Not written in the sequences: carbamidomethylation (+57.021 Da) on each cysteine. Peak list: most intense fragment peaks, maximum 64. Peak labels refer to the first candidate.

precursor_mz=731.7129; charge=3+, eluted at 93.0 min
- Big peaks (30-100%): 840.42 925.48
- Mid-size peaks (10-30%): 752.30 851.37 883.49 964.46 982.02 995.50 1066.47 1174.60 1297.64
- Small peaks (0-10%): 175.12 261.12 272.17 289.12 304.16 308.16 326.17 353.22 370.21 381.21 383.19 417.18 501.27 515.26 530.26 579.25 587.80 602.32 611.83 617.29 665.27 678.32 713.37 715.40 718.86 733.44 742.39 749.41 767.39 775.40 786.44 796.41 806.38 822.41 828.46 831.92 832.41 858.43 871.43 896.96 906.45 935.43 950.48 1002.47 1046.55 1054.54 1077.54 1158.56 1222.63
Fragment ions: {"y1 +R": 175.12, "y2 +E": 304.16, "y4 +PE": 530.26, "y5 +S": 617.29, "y7 +QL": 858.43, "y12": 1297.64, "y15++ +PER": 840.42, "y16++ +L": 896.96, "y17++ +G": 925.48, "y18++ +L": 982.02, "y13-NH3++": 718.86, "y15-NH3++": 831.92, "b3-H2O": 326.17, "b4-H2O": 383.19}
Candidate: ETLGLPERPGVGEQLSPEER [99%]
Calculated mass: 2192.1073 Da
Precursor mass error: +4.3 ppm
Cleavages seen: 10 of 19
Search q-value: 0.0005
Source protein: Transmembrane protein (TGVEG_262980, A0A125YGR7)
Residues: 224-243
Observed mass: 2192.117 Da
Stretches of unproven order: E1-T2, P6-R8, P9-E13, Q14-L15, P17-E18

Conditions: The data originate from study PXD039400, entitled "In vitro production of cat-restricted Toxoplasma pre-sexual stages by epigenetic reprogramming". Organisms in this study: Homo sapiens and Toxoplasma gondii RH. Infected human fibroblasts were lysed in cell lysis buffer. Proteins were stacked on a NuPAGE gel and digested in-gel with trypsin. NanoLC-MS/MS used a 200 cm µPAC column, a 360-min gradient and a Q Exactive HF. The protein sample was treated with trypsin for digestion. Instrument for these spectra: Q Exactive HF.